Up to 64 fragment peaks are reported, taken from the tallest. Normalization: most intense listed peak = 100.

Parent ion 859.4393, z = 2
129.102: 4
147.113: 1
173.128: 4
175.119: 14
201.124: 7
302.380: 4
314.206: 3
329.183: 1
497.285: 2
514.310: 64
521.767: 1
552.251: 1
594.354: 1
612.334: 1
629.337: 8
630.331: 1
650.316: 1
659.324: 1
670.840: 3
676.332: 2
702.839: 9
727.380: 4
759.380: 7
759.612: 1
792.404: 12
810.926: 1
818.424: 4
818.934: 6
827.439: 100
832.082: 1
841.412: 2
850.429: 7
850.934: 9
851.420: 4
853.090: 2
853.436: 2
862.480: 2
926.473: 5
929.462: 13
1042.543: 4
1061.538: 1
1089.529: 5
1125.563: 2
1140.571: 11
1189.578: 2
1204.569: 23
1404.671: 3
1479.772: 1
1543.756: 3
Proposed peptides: {"SLLSQM[+15.9949]LHYDPNKR": "confident"}
Molecular formula: C74H120N22O23S | Mass error: +1.3 ppm | Explained intensity: 88% | Cleavages seen: 10 of 13 | Measured neutral mass: 1716.864 Da | Order not fixed by the main ion series: S1-L2, P11-K13
Peak identities: 173.128 [a2], 175.119 [y1], 201.124 [b2], 314.206 [b3], 329.183 [internal LSQ], 497.285 [y4-NH3], 514.310 [y4], 612.334 [b6-CH4SO], 629.337 [y5], 650.316 [y10-H2O 2+], 659.324 [y10 2+], 670.840 [y11-CH4SO 2+], 676.332 [b6], 702.839 [y11 2+], 727.380 [y12-CH4SO 2+], 759.380 [y12 2+], 792.404 [y6], 827.439 [precursor-CH4SO 2+], 850.429 [precursor-H2O 2+], 850.934 [precursor-H2O 2+ 13C], 862.480 [b8-CH4SO], 926.473 [b8], 929.462 [y7], 1042.543 [y8], 1140.571 [b10-CH4SO], 1189.578 [y9], 1204.569 [b10], 1404.671 [y11], 1543.756 [b13]

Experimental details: The biological material was derived from Homo sapiens. Proteins were proteolysed with trypsin. Fragmentation used: HCD.